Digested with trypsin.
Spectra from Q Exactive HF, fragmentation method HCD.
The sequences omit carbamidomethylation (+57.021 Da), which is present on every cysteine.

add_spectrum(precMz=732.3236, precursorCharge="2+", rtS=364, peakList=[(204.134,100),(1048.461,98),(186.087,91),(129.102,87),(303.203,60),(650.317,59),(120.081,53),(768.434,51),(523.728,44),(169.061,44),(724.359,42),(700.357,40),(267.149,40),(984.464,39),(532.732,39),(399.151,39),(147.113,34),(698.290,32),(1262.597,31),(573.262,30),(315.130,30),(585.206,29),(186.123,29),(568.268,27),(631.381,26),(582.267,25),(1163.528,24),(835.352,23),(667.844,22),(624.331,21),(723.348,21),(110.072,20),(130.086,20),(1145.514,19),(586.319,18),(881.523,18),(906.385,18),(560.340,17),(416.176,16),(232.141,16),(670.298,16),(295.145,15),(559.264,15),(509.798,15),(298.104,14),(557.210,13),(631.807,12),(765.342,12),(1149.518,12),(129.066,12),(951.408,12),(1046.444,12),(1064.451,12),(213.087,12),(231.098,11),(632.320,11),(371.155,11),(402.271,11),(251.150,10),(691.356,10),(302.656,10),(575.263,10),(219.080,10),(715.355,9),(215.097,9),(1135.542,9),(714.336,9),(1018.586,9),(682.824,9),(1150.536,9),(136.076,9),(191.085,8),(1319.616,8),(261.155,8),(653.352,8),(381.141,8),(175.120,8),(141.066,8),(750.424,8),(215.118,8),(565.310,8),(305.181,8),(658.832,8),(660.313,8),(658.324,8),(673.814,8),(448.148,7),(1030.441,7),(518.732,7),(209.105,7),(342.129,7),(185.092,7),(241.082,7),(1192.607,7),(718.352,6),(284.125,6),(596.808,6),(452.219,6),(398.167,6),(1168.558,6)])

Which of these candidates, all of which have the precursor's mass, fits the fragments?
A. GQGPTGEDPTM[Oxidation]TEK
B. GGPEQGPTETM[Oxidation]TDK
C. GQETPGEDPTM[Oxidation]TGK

Candidate C. Totals of matched b and y ions: 2 for A, 1 for B and 13 for C.

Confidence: very strong
Interpreted peaks: y1 (147.11); y2 (204.13); y3 (305.18); y4 (452.22); y6 (650.32); y7 (765.34); y9 (951.41); y10 (1048.46); y11 (1149.52); y11++ (575.26); b2 (186.09); b3 (315.13); b4 (416.18); y1-H2O (129.10); y1-NH3 (130.09); y2-H2O (186.12); y6-CH4SO (586.32); y10-CH4SO (984.46); y10-H2O (1030.44); b2-NH3 (169.06); b3-NH3 (298.10); b4-H2O (398.17); b4-NH3 (399.15); int. PGE (284.13); int. EDP (342.13)